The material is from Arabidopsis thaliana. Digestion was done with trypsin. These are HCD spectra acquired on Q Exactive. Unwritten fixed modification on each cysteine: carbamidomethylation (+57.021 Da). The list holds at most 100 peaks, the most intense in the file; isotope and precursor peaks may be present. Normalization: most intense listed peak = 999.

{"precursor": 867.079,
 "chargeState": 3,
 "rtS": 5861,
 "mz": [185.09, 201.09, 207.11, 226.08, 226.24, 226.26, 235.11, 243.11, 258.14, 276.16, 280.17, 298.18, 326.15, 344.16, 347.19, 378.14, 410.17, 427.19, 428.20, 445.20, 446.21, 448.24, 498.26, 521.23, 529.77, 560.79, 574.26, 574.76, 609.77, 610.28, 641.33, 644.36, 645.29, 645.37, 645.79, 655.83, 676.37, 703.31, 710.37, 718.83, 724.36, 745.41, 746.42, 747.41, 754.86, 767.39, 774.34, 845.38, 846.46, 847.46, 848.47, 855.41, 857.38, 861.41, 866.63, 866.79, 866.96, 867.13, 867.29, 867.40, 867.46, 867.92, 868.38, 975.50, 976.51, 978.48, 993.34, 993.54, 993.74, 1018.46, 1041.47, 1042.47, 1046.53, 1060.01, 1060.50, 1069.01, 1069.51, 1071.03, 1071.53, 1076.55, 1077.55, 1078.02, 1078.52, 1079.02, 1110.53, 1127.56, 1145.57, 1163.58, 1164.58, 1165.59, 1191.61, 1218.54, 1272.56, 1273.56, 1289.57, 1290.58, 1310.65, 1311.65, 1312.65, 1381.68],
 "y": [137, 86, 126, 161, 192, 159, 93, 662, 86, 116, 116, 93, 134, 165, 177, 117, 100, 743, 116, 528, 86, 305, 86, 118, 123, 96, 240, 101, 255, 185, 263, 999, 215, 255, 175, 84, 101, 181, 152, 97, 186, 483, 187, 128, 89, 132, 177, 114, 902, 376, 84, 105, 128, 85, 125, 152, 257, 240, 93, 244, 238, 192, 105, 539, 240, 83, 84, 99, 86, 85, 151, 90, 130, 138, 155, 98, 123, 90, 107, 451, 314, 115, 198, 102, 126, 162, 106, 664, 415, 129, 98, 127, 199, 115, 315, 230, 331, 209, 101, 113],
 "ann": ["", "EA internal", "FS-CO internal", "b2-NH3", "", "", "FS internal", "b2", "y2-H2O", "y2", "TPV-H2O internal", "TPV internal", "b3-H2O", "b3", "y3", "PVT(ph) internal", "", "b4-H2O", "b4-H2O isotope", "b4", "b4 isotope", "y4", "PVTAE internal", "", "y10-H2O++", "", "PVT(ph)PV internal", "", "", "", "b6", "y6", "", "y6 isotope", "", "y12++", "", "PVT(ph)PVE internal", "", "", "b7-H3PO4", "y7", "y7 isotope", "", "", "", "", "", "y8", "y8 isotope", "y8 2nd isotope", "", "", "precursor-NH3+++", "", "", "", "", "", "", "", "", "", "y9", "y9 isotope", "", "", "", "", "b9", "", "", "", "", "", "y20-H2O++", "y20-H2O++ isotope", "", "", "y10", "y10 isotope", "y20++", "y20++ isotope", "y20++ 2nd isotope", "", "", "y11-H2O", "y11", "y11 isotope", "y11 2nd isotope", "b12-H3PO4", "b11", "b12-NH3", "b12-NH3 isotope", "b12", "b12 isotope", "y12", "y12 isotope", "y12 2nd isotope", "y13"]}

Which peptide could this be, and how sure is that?
NQTTPVT(ph)PVEAAFSTETTPVTAEK
Chance of being right: 99%

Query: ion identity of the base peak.
The m/z 644.36 peak is y6, meaning the last 6 residues (PVTAEK), charge 1+.

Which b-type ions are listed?
b2, b3, b4, b6, b9, b11 and b12.

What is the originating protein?
SAP domain-containing protein (AXX17_At4g45060, A0A178V0X9), residues 84 to 107; number of other genes with the same peptide: 2.